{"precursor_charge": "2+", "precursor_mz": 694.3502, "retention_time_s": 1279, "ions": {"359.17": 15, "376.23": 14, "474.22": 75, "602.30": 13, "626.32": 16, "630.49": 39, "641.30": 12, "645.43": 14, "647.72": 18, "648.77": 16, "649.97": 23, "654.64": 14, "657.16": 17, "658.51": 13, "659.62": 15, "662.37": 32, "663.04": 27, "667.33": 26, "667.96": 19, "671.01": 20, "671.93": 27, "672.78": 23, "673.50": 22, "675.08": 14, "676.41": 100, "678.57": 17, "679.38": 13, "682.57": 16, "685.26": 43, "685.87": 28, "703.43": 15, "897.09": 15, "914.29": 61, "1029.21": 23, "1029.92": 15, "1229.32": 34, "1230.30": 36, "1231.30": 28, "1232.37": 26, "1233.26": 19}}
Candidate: [TMT6plex]-EDQC[Carbamidomethyl]SYK[TMT6plex]
Probability: 95%
Calculated mass: 1386.6855 Da | Precursor error: +0.2 ppm | Matched intensity: 26% | Cleavages seen: 5 of 6 | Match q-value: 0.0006 | Protein's organism: Homo sapiens | Measured neutral mass: 1386.686 Da
Fragment annotation: {"y1": 376.23, "y3": 626.32, "y5": 914.29, "y6": 1029.21, "b1": 359.17, "b2": 474.22, "b3": 602.30, "p-H2O²⁺": 685.26}

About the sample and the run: In terms of species, the sample is from Homo sapiens. Experimental condition: run type: fraction series; material: hiPSC-derived pancreatic endocrine cells and adult pancreatic islets (mixed in TMT pool); extract: basic pH reversed-phase peptide fraction. Cleavage enzyme: trypsin. Instrument: Orbitrap Fusion; fragmentation: CID. Fragment m/z values are accurate only to about 0.5.